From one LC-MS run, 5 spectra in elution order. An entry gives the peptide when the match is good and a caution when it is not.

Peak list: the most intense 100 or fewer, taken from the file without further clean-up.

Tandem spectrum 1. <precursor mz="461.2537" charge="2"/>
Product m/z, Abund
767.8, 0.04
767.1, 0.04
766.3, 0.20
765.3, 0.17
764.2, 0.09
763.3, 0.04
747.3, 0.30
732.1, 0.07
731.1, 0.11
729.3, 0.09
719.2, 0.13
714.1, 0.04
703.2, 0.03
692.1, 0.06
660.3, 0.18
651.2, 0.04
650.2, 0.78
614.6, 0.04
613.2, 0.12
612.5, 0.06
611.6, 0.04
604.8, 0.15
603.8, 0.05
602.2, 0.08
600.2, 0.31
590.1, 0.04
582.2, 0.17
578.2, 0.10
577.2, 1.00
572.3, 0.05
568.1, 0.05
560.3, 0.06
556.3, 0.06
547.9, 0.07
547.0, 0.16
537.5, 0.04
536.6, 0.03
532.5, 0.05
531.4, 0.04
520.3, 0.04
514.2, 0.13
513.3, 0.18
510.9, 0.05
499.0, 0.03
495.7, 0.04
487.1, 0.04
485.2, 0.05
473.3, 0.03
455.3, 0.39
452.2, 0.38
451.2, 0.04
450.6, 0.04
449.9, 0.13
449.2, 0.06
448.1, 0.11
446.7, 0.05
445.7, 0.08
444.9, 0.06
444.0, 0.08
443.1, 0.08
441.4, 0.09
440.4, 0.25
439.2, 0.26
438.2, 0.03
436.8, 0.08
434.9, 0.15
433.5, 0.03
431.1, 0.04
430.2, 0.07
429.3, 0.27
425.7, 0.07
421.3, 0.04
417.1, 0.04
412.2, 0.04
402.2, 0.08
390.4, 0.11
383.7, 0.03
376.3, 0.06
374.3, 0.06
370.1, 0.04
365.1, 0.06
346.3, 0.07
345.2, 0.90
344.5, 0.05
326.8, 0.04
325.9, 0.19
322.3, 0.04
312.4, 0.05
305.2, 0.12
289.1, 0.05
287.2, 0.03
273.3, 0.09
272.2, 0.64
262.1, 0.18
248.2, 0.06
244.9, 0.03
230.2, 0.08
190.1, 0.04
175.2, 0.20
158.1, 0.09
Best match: unknown

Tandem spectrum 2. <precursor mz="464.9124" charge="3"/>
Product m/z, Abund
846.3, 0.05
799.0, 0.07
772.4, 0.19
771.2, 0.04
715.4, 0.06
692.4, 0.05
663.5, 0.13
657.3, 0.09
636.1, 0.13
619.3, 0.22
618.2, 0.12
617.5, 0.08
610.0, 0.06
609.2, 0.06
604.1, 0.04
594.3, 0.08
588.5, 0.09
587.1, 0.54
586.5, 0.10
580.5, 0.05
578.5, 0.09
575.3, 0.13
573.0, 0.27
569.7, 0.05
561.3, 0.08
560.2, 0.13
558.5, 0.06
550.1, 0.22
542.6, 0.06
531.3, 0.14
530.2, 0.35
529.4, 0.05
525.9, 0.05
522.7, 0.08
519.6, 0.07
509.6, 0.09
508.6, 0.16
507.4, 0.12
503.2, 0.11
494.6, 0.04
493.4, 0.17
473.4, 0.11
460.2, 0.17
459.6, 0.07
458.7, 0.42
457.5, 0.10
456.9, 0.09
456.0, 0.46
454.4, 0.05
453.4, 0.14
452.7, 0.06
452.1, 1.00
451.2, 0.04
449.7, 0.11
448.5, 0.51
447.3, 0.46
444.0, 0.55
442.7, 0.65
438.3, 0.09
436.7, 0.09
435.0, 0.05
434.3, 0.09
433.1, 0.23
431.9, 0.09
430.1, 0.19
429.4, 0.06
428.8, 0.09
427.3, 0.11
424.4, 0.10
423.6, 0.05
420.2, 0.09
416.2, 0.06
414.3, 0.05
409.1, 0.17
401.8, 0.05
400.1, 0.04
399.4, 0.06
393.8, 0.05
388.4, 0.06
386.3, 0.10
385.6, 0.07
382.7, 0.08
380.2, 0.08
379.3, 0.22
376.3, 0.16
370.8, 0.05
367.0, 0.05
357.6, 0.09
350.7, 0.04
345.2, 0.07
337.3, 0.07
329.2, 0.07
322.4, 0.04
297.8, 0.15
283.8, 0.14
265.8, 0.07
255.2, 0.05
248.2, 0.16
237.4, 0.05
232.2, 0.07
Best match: no confident match

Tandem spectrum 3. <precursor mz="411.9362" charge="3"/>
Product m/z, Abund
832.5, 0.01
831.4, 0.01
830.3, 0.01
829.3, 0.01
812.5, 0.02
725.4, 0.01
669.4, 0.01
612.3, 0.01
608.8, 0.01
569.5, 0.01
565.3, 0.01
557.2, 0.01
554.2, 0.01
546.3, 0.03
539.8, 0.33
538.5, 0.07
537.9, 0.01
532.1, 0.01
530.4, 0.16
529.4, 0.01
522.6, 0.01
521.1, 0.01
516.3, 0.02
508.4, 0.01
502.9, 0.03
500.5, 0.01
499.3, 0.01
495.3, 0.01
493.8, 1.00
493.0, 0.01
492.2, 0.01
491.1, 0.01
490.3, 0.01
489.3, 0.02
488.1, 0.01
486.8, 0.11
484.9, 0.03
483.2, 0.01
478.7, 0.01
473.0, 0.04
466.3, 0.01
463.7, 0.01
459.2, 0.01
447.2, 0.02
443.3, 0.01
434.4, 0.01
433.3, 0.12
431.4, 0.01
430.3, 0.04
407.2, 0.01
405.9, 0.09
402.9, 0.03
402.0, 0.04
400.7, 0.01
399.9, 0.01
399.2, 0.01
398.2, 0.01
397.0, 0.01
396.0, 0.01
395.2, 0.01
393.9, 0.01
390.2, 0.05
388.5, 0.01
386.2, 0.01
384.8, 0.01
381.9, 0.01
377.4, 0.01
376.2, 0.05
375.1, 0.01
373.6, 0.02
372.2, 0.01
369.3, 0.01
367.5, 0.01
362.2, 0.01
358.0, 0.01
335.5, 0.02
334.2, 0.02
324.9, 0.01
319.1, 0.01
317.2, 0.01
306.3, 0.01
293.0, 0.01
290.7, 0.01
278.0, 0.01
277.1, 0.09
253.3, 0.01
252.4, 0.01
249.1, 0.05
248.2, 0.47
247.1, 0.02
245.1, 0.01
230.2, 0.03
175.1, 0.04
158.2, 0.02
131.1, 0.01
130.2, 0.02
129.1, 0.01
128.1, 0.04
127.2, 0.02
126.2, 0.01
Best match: none found

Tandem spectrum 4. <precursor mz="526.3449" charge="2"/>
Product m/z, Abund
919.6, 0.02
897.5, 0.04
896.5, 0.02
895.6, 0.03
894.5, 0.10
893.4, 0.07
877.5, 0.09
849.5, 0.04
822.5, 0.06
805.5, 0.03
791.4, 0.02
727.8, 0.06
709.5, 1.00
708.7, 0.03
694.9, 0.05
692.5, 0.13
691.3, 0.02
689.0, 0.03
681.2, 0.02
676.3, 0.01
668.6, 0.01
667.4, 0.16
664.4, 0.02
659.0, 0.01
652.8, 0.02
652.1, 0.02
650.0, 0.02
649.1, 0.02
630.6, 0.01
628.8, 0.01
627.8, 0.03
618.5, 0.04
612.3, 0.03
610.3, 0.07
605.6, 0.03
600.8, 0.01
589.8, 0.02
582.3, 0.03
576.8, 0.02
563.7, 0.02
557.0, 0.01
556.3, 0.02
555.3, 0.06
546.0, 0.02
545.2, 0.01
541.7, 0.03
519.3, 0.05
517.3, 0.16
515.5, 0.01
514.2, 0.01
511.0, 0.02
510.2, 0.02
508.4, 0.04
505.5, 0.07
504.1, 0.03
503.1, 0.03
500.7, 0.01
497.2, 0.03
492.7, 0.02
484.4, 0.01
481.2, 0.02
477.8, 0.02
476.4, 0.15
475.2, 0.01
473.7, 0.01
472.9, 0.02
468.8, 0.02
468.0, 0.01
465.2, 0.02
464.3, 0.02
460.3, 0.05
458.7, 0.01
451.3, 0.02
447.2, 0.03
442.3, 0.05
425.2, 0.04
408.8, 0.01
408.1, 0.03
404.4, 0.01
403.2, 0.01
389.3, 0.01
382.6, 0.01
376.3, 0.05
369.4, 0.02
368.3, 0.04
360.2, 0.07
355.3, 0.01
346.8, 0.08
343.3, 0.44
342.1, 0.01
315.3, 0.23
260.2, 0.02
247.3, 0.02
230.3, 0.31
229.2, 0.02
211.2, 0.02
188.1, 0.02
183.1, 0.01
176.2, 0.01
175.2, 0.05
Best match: [+229.1629]-LPGLGPIR (strong)
Mass error: -0.0 ppm
Explained intensity: 49%
Protein: Uncharacterized protein (PAPYR_2963, A0ABQ8UT65)
Identified fragments: y7 (709.5), b1 (343.3), a1 (315.3), parent-H2O 2+ (517.3), b5 (667.4), y7-NH3 (692.5), b7 (877.5), b4 (610.3), y5 (555.3), y1 (175.2), y4 (442.3), y4-NH3 (425.2), y6 (612.3), b3 (497.2), y5 13C (556.3)

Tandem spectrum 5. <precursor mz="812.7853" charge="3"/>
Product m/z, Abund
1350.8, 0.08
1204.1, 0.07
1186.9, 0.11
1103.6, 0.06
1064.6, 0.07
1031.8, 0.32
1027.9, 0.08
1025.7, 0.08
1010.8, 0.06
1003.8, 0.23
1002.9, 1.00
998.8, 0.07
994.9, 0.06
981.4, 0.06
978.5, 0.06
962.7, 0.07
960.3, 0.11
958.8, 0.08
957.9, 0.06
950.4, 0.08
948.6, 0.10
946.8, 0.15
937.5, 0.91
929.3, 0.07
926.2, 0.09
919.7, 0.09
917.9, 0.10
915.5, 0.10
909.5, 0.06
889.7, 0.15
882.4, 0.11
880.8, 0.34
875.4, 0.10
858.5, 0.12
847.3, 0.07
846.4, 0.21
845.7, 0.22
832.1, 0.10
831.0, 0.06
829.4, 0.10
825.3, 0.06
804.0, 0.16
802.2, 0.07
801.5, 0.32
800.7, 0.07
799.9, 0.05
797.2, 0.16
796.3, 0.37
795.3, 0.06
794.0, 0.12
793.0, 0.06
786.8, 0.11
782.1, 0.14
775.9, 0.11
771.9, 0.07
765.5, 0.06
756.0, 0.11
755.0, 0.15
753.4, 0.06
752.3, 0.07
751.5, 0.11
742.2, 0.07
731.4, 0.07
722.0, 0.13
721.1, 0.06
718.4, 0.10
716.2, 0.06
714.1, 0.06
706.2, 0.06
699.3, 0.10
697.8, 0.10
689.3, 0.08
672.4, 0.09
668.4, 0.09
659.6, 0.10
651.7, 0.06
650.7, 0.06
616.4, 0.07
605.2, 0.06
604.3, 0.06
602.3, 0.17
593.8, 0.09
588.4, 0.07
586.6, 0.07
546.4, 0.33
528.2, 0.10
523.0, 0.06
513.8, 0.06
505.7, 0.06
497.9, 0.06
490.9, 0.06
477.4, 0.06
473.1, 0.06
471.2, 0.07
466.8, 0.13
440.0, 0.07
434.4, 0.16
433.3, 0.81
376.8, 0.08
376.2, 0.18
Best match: [+229.1629]-ANEVWMDQFQIVSLIGK[+229.1629] (strong)
Mass error: +2.1 ppm
Explained intensity: 37%
Protein: dual-specificity kinase (PAPYR_1970, A0ABQ8USH9)
Identified fragments: b15 2+ (1002.9), y2 (433.3), b11 2+ (796.3), b13-H2O 2+ (880.8), y3 (546.4), a5 (801.5), y6 (845.7), b12 2+ (846.4), y1 (376.2), b8 2+ (602.3), y2 13C (434.4), b13 2+ (889.7), b6 (960.3), b5 (829.4), y4 (659.6), b9 (1350.8), y7 (958.8)

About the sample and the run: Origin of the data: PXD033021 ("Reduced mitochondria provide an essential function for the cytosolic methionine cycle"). Organism(s): Paratrimastix pyriformis. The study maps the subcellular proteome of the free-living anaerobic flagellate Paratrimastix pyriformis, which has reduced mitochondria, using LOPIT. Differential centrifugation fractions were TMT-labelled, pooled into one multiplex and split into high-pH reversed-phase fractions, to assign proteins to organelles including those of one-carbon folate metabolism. Recorded for this sample: material: cells; tmt channels: differential centrifugation subcellular fractions (LOPIT). The protease used was trypsin. Instrument: Orbitrap Fusion; fragmentation: CID. Expect fragment mass errors of up to 0.5 m/z.